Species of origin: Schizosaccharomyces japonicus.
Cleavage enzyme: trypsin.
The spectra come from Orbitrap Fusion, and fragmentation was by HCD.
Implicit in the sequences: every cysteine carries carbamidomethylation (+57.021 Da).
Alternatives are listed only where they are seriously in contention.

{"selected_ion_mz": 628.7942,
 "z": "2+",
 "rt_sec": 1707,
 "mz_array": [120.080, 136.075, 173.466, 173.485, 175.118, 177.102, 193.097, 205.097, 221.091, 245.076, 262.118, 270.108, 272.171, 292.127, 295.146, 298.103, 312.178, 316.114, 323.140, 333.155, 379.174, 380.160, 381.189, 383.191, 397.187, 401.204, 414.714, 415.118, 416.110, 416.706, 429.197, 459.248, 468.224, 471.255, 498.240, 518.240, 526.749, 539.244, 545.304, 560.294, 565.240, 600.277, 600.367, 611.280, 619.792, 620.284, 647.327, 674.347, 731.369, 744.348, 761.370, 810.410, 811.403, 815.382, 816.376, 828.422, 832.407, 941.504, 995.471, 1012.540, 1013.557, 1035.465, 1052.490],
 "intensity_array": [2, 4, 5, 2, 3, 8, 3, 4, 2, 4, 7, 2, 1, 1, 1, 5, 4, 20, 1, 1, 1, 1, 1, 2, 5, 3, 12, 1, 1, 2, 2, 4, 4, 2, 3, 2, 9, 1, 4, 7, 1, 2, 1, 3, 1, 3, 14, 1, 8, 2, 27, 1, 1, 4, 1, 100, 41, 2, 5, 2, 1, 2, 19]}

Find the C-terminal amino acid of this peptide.
Arginine, written R.

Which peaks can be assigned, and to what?
120.080 = imm F, 136.075 = imm Y, 175.118 = y1, 177.102 = a2, 193.097 = int(GY-CO), 205.097 = b2, 221.091 = int(GY), 262.118 = b3, 292.127 = int(GYA), 312.178 = y2, 381.189 = y6++, 416.706 = y7++, 459.248 = y3, 498.240 = y8++, 518.240 = y9-NH3++, 526.749 = y9++, 560.294 = y4, 619.792 = precursor-H2O++, 620.284 = precursor-NH3++, 647.327 = y5, 744.348 = y6-NH3, 761.370 = y6, 815.382 = y7-NH3, 832.407 = y7, 995.471 = y8, 1035.465 = y9-NH3, 1052.490 = y9

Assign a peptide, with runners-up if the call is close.
#1 GFGYANSTFHR, probability 0.99
Probable second peptide in the scan: EDALPGESSVPR, charge 2, m/z 628.81; its peaks: 245.076 = b2, 272.171 = y2, 316.114 = b3, 429.197 = b4, 545.304 = y5, 674.347 = y6, 731.369 = y7, 828.422 = y8, 941.504 = y9, 1012.540 = y10